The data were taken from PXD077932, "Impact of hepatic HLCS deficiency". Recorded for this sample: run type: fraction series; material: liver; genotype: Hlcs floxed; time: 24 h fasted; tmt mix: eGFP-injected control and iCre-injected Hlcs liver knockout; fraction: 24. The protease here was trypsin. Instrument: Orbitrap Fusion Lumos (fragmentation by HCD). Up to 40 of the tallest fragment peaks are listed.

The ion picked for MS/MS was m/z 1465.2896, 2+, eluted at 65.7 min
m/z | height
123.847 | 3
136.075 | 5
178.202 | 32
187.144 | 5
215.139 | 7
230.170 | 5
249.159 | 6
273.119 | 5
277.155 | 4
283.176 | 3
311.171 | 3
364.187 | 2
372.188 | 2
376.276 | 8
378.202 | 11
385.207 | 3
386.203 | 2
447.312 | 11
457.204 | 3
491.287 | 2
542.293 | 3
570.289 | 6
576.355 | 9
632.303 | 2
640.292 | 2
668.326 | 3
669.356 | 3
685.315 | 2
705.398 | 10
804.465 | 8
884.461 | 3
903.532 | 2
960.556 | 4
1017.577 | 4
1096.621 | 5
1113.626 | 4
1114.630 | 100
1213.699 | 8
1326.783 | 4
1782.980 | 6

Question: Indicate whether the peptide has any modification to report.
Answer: Yes - a TMT 6/10/11-plex tag on K27.

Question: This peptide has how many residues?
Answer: Its length is 27 residues.

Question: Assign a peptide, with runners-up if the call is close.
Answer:
#1 TIYISGQVGLDPSSGQLVPGGVVEEAK(+229.16) (0.99)

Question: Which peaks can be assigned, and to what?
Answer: {"y1": 376.276, "y2": 447.312, "y3": 576.355, "y4": 705.398, "y5": 804.465, "y6": 903.532, "y7": 960.556, "y8": 1017.577, "y9": 1114.630, "y10": 1213.699, "y11": 1326.783, "y16": 1782.980, "b2": 215.139, "b3": 378.202, "b4": 491.287, "y9-H2O": 1096.621, "a2": 187.144, "internal-IY-CO": 249.159, "internal-SGQ": 273.119, "internal-IY": 277.155, "internal-VPGG": 311.171, "internal-YIS": 364.187, "internal-SGQV": 372.188, "internal-VGLD": 385.207, "internal-ISGQ": 386.203, "internal-PSSGQ": 457.204, "internal-PSSGQL": 570.289, "imm. Y": 136.075, "intact tag": 230.170}

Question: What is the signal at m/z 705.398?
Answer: The peak at m/z 705.398 belongs to y4, i.e. the last 4 residues (EEAK), charge 1+.

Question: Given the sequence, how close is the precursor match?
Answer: The theoretical m/z is 1465.2896, which gives an error of 0.0 ppm.

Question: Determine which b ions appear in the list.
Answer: b2, b3 and b4.